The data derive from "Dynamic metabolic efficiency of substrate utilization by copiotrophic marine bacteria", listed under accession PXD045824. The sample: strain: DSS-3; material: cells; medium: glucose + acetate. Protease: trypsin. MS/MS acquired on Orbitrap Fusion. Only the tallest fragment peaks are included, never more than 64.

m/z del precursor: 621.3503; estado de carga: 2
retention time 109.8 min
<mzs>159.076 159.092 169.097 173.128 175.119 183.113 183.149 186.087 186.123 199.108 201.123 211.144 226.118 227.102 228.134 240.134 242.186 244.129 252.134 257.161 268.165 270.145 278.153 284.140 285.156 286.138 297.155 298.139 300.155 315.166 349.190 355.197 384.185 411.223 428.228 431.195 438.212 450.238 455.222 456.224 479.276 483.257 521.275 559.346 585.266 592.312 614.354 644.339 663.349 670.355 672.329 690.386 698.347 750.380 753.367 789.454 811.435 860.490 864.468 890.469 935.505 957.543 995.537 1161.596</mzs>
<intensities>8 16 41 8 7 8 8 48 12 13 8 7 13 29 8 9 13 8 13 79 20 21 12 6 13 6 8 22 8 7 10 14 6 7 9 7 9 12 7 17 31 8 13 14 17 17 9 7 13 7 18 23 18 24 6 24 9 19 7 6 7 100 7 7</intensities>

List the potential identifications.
{"AGGVPAVMGELLK": 0.99}

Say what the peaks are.
957.543	y9
257.161	a4
186.087	b3
479.276	y9++
789.454	y7
690.386	y6
268.165	internal VPA
860.490	y8
585.266	internal PAVMGE
559.346	y5
242.186	y2-H2O
285.156	b4
300.155	internal GEL
431.195	internal MGEL